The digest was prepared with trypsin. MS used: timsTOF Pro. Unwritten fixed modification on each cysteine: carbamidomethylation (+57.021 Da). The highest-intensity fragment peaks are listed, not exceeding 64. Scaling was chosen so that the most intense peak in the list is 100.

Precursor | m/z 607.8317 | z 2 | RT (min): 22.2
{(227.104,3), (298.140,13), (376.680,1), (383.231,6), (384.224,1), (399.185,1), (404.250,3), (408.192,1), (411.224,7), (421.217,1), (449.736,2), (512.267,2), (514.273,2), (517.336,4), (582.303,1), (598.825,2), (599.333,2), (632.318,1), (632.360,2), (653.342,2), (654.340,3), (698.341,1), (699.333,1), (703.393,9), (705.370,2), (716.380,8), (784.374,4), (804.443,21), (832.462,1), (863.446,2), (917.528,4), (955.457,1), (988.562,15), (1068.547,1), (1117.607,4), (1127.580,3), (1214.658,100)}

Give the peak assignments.
y4 (404.25) | y5 +I (517.34) | y6 +D (632.36) | y7 +A (703.39) | y8 +T (804.44) | y9 +I (917.53) | y10 +A (988.56) | y11 +E (1117.61) | b2 +PE (227.10) | b3 +A (298.14) | b4 +I (411.22) | b5 +T (512.27) | b7 +AD (698.34) | b10 +ISG (955.46) | b11 +L (1068.55) | a4 (383.23) | p-H2O++ (598.83) | p-NH3++ (599.33) | p (1214.66)

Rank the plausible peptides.
PEAITADISGLK (99%)